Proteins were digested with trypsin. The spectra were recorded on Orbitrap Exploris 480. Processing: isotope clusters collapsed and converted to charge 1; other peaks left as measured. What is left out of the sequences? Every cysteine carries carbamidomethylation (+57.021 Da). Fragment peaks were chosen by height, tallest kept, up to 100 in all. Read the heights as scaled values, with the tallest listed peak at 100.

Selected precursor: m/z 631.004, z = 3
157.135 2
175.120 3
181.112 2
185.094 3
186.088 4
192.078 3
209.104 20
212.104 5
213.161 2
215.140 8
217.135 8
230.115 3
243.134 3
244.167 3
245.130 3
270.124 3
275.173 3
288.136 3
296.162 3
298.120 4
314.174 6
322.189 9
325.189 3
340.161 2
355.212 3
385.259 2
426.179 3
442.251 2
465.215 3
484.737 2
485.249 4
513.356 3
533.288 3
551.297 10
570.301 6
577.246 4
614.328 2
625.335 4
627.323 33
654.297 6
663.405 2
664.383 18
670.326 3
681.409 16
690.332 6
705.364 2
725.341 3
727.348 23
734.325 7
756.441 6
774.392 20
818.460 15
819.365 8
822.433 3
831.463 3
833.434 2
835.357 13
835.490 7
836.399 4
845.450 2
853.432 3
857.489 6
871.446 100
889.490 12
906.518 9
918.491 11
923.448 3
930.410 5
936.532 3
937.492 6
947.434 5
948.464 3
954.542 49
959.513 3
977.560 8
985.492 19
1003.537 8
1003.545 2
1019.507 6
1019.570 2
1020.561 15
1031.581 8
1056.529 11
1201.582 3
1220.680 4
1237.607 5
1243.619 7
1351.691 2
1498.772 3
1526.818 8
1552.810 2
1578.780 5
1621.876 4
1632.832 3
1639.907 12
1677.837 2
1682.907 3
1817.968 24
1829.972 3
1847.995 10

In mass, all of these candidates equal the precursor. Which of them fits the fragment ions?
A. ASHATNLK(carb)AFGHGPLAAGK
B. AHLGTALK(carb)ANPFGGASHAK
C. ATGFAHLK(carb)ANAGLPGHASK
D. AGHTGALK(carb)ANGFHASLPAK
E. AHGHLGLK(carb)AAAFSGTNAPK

Selected: B, AHLGTALK(carb)ANPFGGASHAK.

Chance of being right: 0.90
Peaks accounted for: y_3 = 355.212, y_6 = 570.301, y_7 = 627.323, y_8 = 774.392, y_9 = 871.446, y_10 = 985.492, y_11 = 1056.529, y_17 = 1682.907, b_2 = 209.104, b_3 = 322.189, b_6 = 551.297, b_7 = 664.383, b_8 = 835.490, b_9 = 906.518, b_10 = 1020.561, y_9-H2O = 853.432, y_10-NH3++ = 484.737, y_16-NH3 = 1552.810, y_17-NH3++ = 833.434, b_6-H2O = 533.288, b_8-NH3 = 818.460, b_9-NH3 = 889.490, b_10-NH3 = 1003.537, a_2 = 181.112, prec-NH3+++ = 625.335, int. AN = 186.088, int. NP = 212.104, int. PF-CO = 217.135, int. GTA = 230.115, int. PF = 245.130